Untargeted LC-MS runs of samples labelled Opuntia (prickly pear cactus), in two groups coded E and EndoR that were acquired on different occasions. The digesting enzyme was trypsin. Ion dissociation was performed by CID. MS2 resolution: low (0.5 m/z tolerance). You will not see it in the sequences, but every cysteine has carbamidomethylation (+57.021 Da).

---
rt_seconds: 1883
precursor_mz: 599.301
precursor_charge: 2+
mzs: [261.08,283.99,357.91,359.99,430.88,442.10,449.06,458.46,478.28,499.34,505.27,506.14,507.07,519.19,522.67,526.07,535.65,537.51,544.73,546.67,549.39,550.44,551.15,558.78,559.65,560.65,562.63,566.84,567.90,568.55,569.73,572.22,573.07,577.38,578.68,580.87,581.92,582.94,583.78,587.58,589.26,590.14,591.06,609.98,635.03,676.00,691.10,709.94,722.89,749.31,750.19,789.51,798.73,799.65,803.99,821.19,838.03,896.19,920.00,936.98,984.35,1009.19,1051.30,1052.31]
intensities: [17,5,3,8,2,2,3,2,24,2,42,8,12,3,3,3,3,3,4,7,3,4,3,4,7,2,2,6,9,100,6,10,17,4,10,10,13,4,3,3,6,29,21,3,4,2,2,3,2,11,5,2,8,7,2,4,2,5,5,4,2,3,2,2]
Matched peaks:
y2	261.08
y3	359.99
y4	507.07
y5	635.03
y6	749.31
y7	896.19
y8	1009.19
y8++	505.27
b4	449.06
b6	691.10
b9	1051.30
b3-H2O	283.99
b4-H2O	430.88
b7-NH3	821.19
precursor-H2O++	590.14
y6 M+1	750.19
Best candidate: TSLM(ox)NQFVNK (confidence 99%)
Modifications: oxidation on M4
Monoisotopic mass: 1196.5860 Da
Explained intensity: 30%
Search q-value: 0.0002
Measured neutral mass: 1196.587 Da